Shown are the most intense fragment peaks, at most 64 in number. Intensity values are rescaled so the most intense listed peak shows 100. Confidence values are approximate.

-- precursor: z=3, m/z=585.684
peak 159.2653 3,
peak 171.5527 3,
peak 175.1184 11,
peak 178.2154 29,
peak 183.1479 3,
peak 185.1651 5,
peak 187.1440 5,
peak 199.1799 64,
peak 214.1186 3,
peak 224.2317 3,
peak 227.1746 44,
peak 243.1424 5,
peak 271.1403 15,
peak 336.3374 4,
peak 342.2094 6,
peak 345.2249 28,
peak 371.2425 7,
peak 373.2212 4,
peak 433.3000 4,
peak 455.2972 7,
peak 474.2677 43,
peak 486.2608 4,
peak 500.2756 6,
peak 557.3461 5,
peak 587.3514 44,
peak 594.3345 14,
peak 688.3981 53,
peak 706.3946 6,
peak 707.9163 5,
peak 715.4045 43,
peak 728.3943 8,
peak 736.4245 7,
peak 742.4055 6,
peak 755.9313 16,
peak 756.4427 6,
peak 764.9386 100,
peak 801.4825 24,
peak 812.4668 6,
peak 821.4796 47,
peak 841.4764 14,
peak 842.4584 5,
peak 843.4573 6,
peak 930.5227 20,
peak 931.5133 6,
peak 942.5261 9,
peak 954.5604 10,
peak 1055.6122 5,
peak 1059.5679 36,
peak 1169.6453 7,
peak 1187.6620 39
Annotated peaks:
y1: 175.12
y3: 345.22
y4: 474.27
y5: 587.35
y6: 688.40
y7: 801.48
y8: 930.52
y9: 1059.57
y10: 1187.66
y10^2: 594.33
y11^2: 715.40
y12^2: 764.94
y13^2: 821.48
b2: 227.17
b7: 954.56
y10-H2O: 1169.65
y11-H2O^2: 706.39
y12-H2O^2: 755.93
y13-H2O^2: 812.47
a2: 199.18
internal K[+114.0429]K: 371.24
internal LVK[+114.0429]: 455.30
Match: ILVK[+114.0429]KEELTLEGIR, 0.99
Chemical formula: C78H139N21O24 | Monoisotopic mass: 1754.0302 Da | Matched intensity: 78% | Bond coverage: 12 of 13 | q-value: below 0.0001 | Source protein: Eukaryotic initiation factor 4A-I (EIF4A1, P60842) | Position in protein: 234-247 | Residues the ladder does not order: G12-I13

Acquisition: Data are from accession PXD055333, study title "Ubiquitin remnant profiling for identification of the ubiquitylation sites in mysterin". The sample was prepared from Homo sapiens. The sample: strain: HEK293T; material: cells; genotype: mysterin ATPase mutant (K2426A/K2775A) overexpression; extract: K-ε-GG ubiquitin remnant peptide enrichment. Proteolysis: trypsin. The spectra come from Orbitrap Fusion Lumos, and fragmentation was by HCD.